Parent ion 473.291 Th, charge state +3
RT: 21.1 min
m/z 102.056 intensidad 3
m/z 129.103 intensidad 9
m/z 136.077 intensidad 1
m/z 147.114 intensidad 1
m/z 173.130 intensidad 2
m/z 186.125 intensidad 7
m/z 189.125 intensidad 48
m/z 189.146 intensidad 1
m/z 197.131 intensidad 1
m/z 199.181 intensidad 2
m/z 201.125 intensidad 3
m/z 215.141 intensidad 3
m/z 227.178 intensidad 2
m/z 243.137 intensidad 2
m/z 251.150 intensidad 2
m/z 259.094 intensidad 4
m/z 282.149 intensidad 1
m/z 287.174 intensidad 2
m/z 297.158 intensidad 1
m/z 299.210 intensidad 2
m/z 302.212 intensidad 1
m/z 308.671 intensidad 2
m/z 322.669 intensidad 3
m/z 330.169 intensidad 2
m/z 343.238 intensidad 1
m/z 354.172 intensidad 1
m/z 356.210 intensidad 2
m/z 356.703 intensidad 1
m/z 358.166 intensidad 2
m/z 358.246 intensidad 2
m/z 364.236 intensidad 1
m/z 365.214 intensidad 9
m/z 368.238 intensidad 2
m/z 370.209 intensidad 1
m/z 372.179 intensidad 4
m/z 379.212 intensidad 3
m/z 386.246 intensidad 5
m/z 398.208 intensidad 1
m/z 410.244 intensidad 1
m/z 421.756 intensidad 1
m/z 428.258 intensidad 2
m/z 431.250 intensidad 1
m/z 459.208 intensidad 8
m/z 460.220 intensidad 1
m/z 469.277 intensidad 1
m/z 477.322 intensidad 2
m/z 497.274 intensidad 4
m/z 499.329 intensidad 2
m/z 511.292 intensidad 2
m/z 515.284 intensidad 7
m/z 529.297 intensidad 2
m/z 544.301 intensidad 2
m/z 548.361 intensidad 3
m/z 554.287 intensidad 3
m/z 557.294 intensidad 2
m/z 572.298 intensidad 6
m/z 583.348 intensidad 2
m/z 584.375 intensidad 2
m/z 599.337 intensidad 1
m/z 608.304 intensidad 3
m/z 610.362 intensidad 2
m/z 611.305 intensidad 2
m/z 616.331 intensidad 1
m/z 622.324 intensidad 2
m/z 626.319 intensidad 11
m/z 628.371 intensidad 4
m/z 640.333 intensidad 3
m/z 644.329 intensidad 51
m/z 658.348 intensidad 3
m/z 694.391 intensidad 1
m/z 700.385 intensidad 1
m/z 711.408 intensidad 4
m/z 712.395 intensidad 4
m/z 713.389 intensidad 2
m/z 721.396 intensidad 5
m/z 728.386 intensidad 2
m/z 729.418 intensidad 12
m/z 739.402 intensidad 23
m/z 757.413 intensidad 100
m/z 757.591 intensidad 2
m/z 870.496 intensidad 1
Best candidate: HLIIAAGGTGLAPVK
How sure: strong
Theoretical neutral mass: 1416.8453 Da; Matched intensity: 5%; Bonds covered: 7 of 14; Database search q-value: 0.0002
Identified fragments:
ion	m/z
y1-H2O	129.103
b5	548.361
b4	477.322
b2	251.150
y6	584.375
y10	870.496
y1	147.114
y3	343.238
b3	364.236
Probable second peptide in the scan: GKTVEEILG, charge 2, m/z 473.27; its peaks: b2 186.125, y2 189.125, b3 287.174, y3 302.212, y4 431.250, b5 515.284, b6 644.329, b7 757.413

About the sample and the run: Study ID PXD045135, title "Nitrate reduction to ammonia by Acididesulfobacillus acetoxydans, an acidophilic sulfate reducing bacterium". Species sampled: Acididesulfobacillus acetoxydans. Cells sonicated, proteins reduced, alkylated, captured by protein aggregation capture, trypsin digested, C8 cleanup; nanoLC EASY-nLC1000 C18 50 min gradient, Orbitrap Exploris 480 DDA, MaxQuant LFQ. The digest was prepared with trypsin. Fragmentation: HCD; instrument: Orbitrap Exploris 480.